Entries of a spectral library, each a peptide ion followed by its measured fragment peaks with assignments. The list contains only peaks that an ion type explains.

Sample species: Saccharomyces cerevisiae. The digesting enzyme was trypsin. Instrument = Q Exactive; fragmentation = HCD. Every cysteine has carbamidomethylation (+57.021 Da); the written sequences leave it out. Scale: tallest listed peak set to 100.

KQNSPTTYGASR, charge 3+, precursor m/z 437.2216
101.072 [5] (Q immonium)
136.076 [74] (Y immonium)
158.092 [7] (y1-NH3)
175.119 [25] (y1)
185.093 [4] (internal SP)
198.087 [10] (internal GAS-H2O)
216.098 [4] (internal GAS)
245.125 [8] (y2-NH3)
262.153 [7] (y2)
277.141 [9] (y5^2)
333.188 [13] (y3)
370.192 [9] (b7-H2O^2)
371.201 [4] (b3)
373.185 [4] (y4-NH3)
390.210 [100] (y4)
440.227 [7] (b4-H2O)
441.213 [7] (b4-NH3)
458.236 [17] (b4)
553.273 [49] (y5)
638.326 [16] (b6-H2O)
654.322 [23] (y6)
656.336 [9] (b6)
739.375 [12] (b7-H2O)
755.369 [4] (y7)
757.382 [12] (b7)
Est. probability: 0.99

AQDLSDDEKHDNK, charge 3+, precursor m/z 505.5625
110.072 [11] (H immonium)
129.103 [100] (y1-H2O)
130.086 [19] (y1-NH3)
147.113 [39] (y1)
183.077 [22] (b2-NH3)
200.103 [24] (b2)
244.130 [6] (y2-NH3)
261.156 [27] (y2)
315.131 [7] (b3)
513.243 [10] (y4)
535.235 [6] (y9-H2O^2)
544.237 [24] (y9^2)
600.778 [13] (y10^2)
649.284 [7] (y11-H2O^2)
649.784 [7] (y11-NH3^2)
658.291 [36] (y11^2)
713.810 [16] (y12-NH3^2)
1087.475 [9] (y9)
Est. probability: 0.99

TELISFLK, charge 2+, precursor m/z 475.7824
74.061 [22] (a1)
84.045 [13] (E-H2O immonium)
84.082 [12] (K-NH3 immonium)
86.097 [100] (L/I immonium)
102.056 [7] (E immonium)
120.081 [33] (F immonium)
129.103 [16] (y1-H2O)
130.086 [10] (y1-NH3)
147.113 [15] (y1)
173.128 [11] (internal IS-CO)
199.181 [9] (internal LI-CO)
201.124 [5] (internal IS)
203.103 [51] (a2)
227.177 [7] (internal LI)
231.098 [49] (b2)
242.187 [7] (y2-H2O)
260.197 [10] (y2)
344.184 [8] (b3)
494.299 [22] (y4)
607.381 [22] (y5)
720.465 [43] (y6)
Est. probability: 0.99

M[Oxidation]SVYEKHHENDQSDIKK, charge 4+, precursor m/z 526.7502
147.113 [66] (y1)
194.650 [46] (y3^2)
207.080 [19] (a2)
235.075 [45] (b2)
242.186 [31] (internal IK)
257.198 [16] (y2-H2O)
270.145 [15] (b3-CH4SO)
275.208 [50] (y2)
295.679 [23] (y5^2)
334.143 [26] (b3)
351.197 [40] (y6-NH3^2)
388.292 [57] (y3)
503.320 [43] (y4)
510.750 [41] (p-CH4SO^4)
511.001 [49] (p-CH4SO^4 isotope)
522.249 [16] (p-H2O^4)
522.496 [17] (p-NH3^4)
590.352 [100] (y5)
590.951 [59] (y14^3)
607.295 [29] (y10^2)
623.973 [38] (y15^3)
652.985 [27] (y16^3)
653.316 [36] (y16^3 isotope)
693.789 [32] (b11^2)
701.387 [30] (y6-NH3)
718.411 [15] (y6)
804.395 [15] (y13^2)
885.921 [34] (y14^2)
Est. probability: 0.99

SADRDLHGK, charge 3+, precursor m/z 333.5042
74.061 [11] (y1^2)
84.082 [94] (K-NH3 immonium)
86.097 [78] (L/I immonium)
88.040 [24] (D immonium)
101.108 [9] (K immonium)
110.072 [22] (H immonium)
129.103 [100] (y1-H2O)
130.087 [34] (y1-NH3)
131.082 [21] (a2)
147.113 [88] (y1)
159.077 [6] (b2)
171.101 [5] (y3^2)
187.108 [5] (y2-NH3)
204.134 [15] (y2)
227.643 [12] (y4^2)
341.193 [6] (y3)
420.722 [16] (y7^2)
456.239 [22] (y8^2)
545.234 [11] (b5)
Est. probability: 0.98